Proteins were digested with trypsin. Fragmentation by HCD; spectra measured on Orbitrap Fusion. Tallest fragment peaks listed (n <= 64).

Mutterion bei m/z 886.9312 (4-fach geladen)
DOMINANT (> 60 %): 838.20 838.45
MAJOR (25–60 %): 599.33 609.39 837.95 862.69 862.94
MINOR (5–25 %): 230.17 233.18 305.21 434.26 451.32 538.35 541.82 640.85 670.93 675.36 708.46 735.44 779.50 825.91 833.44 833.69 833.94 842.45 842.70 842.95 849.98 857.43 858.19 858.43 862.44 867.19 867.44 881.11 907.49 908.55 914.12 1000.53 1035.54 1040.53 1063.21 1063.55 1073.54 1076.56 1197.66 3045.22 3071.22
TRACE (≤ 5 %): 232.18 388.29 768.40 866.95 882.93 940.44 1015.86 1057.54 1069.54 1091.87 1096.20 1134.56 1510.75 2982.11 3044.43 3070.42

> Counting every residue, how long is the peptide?
Its length is 20 residues.

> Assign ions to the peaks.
{"862.69": "precursor-H3PO4⁴⁺ isotope", "862.94": "precursor-H3PO4⁴⁺ 2nd isotope", "609.39": "y3", "599.33": "b5²⁺", "541.82": "b4²⁺", "538.35": "y2", "862.44": "precursor-H3PO4⁴⁺", "708.46": "y4", "735.44": "y8²⁺", "640.85": "b6-H3PO4²⁺", "779.50": "y5", "451.32": "y1", "305.21": "cleaved tag", "849.98": "y10²⁺", "908.55": "y6", "1000.53": "y13²⁺", "434.26": "b1", "670.93": "y7²⁺", "907.49": "y11²⁺", "1197.66": "b5"}

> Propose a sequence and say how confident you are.
(+304.21)-EK(+304.21)TDDT(+79.97)S(+79.97)GEDNDEK(+304.21)EAVASK(+304.21)
Estimated probability: 99%

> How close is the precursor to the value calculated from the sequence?
By calculation the m/z is 886.9326, which means an error of -1.6 ppm.

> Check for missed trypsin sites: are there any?
Missed cleavages: 2; C-terminal to K2 and K14.

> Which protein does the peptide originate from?
Nuclear receptor corepressor 2 (Ncor2, Q9WU42), residues 544 to 563.